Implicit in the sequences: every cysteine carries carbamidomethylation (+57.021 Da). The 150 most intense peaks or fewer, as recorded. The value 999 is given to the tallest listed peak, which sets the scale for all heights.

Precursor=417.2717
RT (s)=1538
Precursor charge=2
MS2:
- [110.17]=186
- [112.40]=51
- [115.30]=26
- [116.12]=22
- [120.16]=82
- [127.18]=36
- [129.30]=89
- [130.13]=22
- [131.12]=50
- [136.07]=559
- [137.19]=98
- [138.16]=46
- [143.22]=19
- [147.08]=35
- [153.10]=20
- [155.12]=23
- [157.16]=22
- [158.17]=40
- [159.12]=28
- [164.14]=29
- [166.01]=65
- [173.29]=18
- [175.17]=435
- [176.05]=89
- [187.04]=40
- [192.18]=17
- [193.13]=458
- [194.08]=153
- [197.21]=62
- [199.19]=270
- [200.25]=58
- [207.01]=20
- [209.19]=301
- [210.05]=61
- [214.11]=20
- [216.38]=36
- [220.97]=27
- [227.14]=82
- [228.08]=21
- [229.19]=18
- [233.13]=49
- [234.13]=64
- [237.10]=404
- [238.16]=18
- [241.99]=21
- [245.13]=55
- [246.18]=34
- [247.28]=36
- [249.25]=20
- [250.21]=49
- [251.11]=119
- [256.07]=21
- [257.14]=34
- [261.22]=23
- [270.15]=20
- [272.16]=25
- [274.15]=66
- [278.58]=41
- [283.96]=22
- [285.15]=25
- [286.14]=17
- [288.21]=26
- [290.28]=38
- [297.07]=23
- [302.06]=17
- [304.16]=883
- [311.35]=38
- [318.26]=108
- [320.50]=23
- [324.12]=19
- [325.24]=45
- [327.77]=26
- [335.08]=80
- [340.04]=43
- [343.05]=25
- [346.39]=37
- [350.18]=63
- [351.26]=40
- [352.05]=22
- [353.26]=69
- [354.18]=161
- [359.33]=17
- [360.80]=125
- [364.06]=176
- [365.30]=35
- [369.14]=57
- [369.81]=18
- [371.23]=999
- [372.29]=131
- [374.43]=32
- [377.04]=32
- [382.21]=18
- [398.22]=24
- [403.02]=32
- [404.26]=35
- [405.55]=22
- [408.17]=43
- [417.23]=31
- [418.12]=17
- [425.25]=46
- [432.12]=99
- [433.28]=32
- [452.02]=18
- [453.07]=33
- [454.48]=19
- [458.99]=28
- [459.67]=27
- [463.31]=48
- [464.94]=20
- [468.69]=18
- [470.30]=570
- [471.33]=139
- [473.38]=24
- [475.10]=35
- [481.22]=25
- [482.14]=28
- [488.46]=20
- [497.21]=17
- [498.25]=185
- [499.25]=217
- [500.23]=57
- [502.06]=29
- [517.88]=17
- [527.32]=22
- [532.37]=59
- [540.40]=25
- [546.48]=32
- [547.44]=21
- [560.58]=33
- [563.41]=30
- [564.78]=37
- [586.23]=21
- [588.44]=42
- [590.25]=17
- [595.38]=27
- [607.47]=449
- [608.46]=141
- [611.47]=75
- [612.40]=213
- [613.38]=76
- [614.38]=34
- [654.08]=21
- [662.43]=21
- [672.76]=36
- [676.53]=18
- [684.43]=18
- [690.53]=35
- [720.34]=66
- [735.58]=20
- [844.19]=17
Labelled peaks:
| m/z | ion |
|---|---|
| 175.17 | y1 +R |
| 274.15 | y2 +V |
| 371.23 | y3 +P |
| 470.30 | y4 +V |
| 607.47 | y5 +H |
| 304.16 | y5²⁺ |
| 360.80 | y6²⁺ +L |
| 227.14 | b2 +IL |
| 364.06 | b3 +H |
| 463.31 | b4 +V |
| 354.18 | y3-NH3 |
| 209.19 | b2-H2O |
| 199.19 | a2 |
| 110.17 | imm(H) |
| 372.29 | y3+i |
| 471.33 | y4+i |
| 608.46 | y5+i |
Top hit: ILHVPVR (0.99)
Mods: none; Chemical formula: C39H68N12O8; Theoretical neutral mass: 832.5283 Da; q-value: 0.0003; Neutral mass: 832.529 Da

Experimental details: Biological source: Methylorubrum extorquens PA1. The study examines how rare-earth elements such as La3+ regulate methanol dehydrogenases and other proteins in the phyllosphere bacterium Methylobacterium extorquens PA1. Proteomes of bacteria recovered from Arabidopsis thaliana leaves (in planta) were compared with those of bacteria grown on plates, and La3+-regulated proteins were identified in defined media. Experimental condition: strain: PA1; material: bacterial cells. enzyme=trypsin. Measured on Orbitrap Fusion (HCD). Low-resolution MS/MS; allow 0.5 m/z on fragment masses.